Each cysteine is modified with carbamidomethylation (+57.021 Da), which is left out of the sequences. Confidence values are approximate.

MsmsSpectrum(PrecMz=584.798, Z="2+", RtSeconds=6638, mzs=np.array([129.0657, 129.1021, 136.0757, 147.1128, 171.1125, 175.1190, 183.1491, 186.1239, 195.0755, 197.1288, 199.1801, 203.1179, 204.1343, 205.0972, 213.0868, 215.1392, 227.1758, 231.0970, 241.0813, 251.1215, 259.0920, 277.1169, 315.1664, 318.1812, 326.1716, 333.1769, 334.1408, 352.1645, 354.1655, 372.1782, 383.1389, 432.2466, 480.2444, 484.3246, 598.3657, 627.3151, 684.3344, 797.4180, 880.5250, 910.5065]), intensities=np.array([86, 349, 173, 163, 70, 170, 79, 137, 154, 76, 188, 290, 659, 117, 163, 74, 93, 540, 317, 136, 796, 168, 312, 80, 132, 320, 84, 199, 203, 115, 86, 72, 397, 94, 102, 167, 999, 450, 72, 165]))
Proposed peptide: EELLGFFEGK
Probability: 0.99
Formula: C55H81N11O17
Calculated mass: 1167.5812 Da
Explained intensity: 78%
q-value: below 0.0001
From protein: Acyl-CoA synthetase (AMP-forming)/AMP-acid ligase II (Rmet_1863, Q1LM84)
Protein positions: 484-493
Observed mass: 1167.581 Da
Order taken from the database: none
What each peak is: 129.1021 = y1-H2O, 147.1128 = y1, 171.1125 = int LG, 186.1239 = y2-H2O, 199.1801 = int LL-CO, 204.1343 = y2, 205.0972 = int GF, 227.1758 = int LL, 231.0970 = a2, 241.0813 = b2-H2O, 259.0920 = b2, 277.1169 = int FE, 315.1664 = y3-H2O, 318.1812 = int LGF, 333.1769 = y3, 334.1408 = int FEG, 352.1645 = int GFF, 354.1655 = b3-H2O, 372.1782 = b3, 480.2444 = y4, 627.3151 = y5, 684.3344 = y6, 797.4180 = y7, 910.5065 = y8

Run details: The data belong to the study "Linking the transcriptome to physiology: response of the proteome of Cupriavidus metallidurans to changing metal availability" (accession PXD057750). Taxon: Cupriavidus metallidurans CH34. Proteins were proteolysed with trypsin. Acquisition: HCD on Orbitrap Exploris 480.